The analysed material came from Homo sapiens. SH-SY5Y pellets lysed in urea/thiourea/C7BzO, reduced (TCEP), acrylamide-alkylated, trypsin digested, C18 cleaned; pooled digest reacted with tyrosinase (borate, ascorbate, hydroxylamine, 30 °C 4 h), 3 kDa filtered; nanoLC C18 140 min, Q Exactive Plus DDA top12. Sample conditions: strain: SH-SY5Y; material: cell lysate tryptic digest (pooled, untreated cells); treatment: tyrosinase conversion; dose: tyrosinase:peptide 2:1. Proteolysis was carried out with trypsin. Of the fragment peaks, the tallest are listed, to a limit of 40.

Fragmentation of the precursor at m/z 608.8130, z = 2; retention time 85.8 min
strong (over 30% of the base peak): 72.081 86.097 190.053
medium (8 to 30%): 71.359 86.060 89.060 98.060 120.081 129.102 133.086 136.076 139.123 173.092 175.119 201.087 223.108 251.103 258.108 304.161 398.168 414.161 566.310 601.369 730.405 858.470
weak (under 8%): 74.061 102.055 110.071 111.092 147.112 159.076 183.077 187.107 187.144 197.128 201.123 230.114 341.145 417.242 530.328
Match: (carb)-DVTGAEALLER (prob. 80%)
Assignments:
86.097,immonium L/I
72.081,immonium V
175.119,y1
258.108,b2
201.087,int. AE
858.470,y8
730.405,y6
601.369,y5
398.168,b4-H2O
304.161,y2
173.092,int. AE-CO
201.123,int. VT
230.114,a2
341.145,b3-H2O
102.055,immonium E
74.061,immonium T
183.077,int. AE-H2O
159.076,int. TG
530.328,y4
417.242,y3